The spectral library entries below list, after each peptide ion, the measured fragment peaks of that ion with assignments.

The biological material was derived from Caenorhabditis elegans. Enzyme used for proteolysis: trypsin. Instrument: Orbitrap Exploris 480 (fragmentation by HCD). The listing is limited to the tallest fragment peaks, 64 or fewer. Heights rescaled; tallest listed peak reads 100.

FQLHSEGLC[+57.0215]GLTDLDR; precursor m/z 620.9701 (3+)
143.117 | 100,
619.299 | 85 (y5),
789.402 | 58 (y7),
120.080 | 44 (imm F),
175.118 | 40 (y1),
516.289 | 40,
171.112 | 39,
286.139 | 38,
133.042 | 37 (imm C(cam)),
844.951 | 34,
403.230 | 33 (y3),
1010.555 | 31,
630.371 | 29,
799.372 | 27 (b7),
949.451 | 26 (y8),
1129.508 | 24 (b10),
1108.630 | 23,
737.911 | 23,
442.734 | 23,
453.929 | 23,
912.461 | 21 (b8),
518.262 | 21 (y4),
1093.578 | 21,
1109.618 | 20,
525.629 | 19,
844.436 | 19,
1359.176 | 18,
129.101 | 18,
766.421 | 18,
751.375 | 17,
1222.710 | 17,
253.093 | 17,
563.637 | 17,
525.302 | 16,
172.033 | 16,
591.297 | 16,
1092.564 | 16,
629.370 | 15,
732.365 | 15,
611.349 | 15,
251.150 | 14,
1782.233 | 14,
383.699 | 14,
463.503 | 14
Confidence: 0.99

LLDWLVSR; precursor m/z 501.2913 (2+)
775.403 | 100 (y6),
199.179 | 62 (a2),
660.378 | 42 (y5),
474.300 | 25 (y4),
888.478 | 20,
120.080 | 18,
361.218 | 15 (y3),
889.500 | 14,
227.175 | 12 (b2),
342.200 | 11 (b3),
129.102 | 11,
355.194 | 10,
765.410 | 9,
175.118 | 9 (y1),
159.092 | 8 (imm W),
262.150 | 7 (y2),
415.194 | 7 (internal LDW),
431.737 | 7,
147.112 | 7,
327.200 | 7,
136.075 | 7,
183.147 | 6,
130.086 | 6,
757.392 | 6 (y6-H2O),
239.138 | 5,
302.111 | 5 (internal DW),
433.277 | 5,
507.771 | 5,
303.204 | 5,
123.575 | 5,
557.384 | 4,
149.957 | 4,
147.667 | 4,
416.203 | 4,
201.123 | 4,
311.645 | 4
Confidence: 0.99

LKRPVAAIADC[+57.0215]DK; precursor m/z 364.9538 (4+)
398.713 | 100,
251.101 | 89,
136.075 | 55,
398.219 | 38,
129.102 | 36 (y1-H2O),
147.112 | 30 (y1),
537.194 | 28 (y4),
354.746 | 26,
736.477 | 24 (b7),
368.743 | 23 (b7 2+),
608.232 | 20 (y5),
411.287 | 18,
556.339 | 17,
130.085 | 17 (y1-NH3),
422.166 | 15 (y3),
319.228 | 14,
233.091 | 13,
551.242 | 13,
334.191 | 13,
333.225 | 12 (b6 2+),
262.139 | 11 (y2),
246.180 | 11,
329.193 | 10,
147.044 | 10,
278.675 | 9,
323.827 | 9,
251.150 | 8,
665.441 | 8 (b6),
175.119 | 8,
326.175 | 8,
346.222 | 8,
127.086 | 8,
317.822 | 8,
574.329 | 8,
541.345 | 7,
216.064 | 7,
425.284 | 7 (b8 2+),
197.128 | 7,
685.383 | 7,
155.081 | 7,
120.080 | 7,
146.059 | 7,
708.484 | 6 (a7),
390.204 | 6,
428.256 | 6,
206.081 | 6,
471.247 | 6,
590.224 | 6 (y5-H2O),
169.133 | 6,
276.065 | 6,
181.096 | 5,
503.293 | 5,
284.156 | 5,
283.708 | 5,
506.225 | 5,
226.119 | 5,
157.133 | 5,
143.080 | 5,
407.227 | 4,
389.707 | 4,
174.055 | 4,
650.319 | 4,
736.332 | 4,
189.087 | 4
Confidence: 0.99

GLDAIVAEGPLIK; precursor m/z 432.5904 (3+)
603.356 | 100,
143.117 | 95 (a2),
120.080 | 74,
357.175 | 69 (b4),
527.349 | 66 (y5),
302.183 | 65,
727.428 | 55 (y7),
656.390 | 41 (y6),
286.139 | 41 (b3),
171.112 | 35 (b2),
233.163 | 32,
391.726 | 30,
284.185 | 30,
175.118 | 30,
470.257 | 26 (b5),
300.154 | 25 (internal LDA),
506.307 | 25,
268.164 | 24 (internal GPL),
359.236 | 24,
401.196 | 23,
129.101 | 22 (y1-H2O),
442.263 | 21 (a5),
202.107 | 18,
147.112 | 18 (y1),
826.496 | 18 (y8),
155.081 | 17 (internal GP),
1185.680 | 17,
470.333 | 16 (y4),
1246.112 | 15,
173.128 | 15,
143.129 | 15,
245.129 | 14,
732.577 | 14,
130.086 | 14 (y1-NH3),
217.133 | 14,
456.244 | 14,
260.193 | 12 (y2),
157.963 | 12
Confidence: 0.99